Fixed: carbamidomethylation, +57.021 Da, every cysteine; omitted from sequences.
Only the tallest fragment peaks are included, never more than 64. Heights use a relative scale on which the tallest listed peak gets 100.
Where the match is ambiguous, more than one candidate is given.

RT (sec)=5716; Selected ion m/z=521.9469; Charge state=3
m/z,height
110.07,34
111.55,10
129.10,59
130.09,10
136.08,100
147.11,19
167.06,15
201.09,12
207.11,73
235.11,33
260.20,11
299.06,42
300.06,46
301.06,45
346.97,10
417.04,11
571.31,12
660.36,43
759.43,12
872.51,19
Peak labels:
- 136.08: Imm-Y
- 207.11: a2
- 129.10: y1-H2O
- 660.36: y6
- 235.11: b2
- 147.11: y1
- 872.51: y8
- 201.09: int AE
- 759.43: y7
- 571.31: y5-H2O
- 260.20: y2
- 130.09: y1-NH3
Ranking:
* AYVDDKLVAEAELK, 0.90
Molecular formula: C70H114N16O24 | Explained intensity: 65% | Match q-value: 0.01 | Observed mass: 1562.819 Da | Stretches of unproven order: A1-Y2, V3-K6, A9-E12

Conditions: Recorded for this sample: organism: microbial mat metagenome (Epsilon- and Gammaproteobacteria); material: filamentous microbial biofilm; setting: shallow-water marine gas vent, about 3 m depth; extract: total protein, Laemmli buffer and urea, in-gel trypsin digest; method: label-free nanoLC-MS/MS, C18, Q Exactive HF, data-dependent acquisition. The protease used was trypsin.